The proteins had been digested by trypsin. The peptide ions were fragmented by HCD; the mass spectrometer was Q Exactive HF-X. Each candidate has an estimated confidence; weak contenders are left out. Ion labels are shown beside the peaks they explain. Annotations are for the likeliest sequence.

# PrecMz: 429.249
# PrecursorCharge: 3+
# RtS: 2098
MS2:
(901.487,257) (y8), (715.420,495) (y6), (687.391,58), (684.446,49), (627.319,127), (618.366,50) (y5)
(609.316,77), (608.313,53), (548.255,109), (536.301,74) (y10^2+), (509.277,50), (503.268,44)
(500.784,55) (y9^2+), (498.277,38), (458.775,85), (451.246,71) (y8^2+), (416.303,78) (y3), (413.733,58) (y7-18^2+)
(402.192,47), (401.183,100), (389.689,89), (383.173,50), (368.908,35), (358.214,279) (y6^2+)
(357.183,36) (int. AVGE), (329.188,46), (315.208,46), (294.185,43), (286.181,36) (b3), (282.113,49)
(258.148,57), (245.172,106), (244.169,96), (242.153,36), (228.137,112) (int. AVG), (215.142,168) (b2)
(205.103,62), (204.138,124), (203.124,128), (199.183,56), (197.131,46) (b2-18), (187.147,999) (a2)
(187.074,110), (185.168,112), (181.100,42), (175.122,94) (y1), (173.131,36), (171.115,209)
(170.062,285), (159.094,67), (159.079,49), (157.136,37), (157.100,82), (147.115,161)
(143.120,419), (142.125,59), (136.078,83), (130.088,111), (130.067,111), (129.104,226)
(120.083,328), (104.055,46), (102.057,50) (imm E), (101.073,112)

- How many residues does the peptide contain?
  Residue count: 12.

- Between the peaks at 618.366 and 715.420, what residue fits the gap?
  The match is proline (P): gap 97.054, residue mass 97.053.

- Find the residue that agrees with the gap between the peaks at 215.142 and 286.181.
  The match is alanine (A): gap 71.039, residue mass 71.037.

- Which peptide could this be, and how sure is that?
  TIAVGEPSDKLR - 99%

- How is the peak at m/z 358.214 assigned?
  At m/z 358.214: y6^2+, corresponding to the last 6 residues (PSDKLR), charge 2+.

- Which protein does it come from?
  Aminopeptidase P family protein (CNY62_01680, A0A1D2KV11, Brochothrix thermosphacta), residues 227 to 238 (not unique: other genes encoding it, 1).

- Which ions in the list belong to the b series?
  b2 and b3.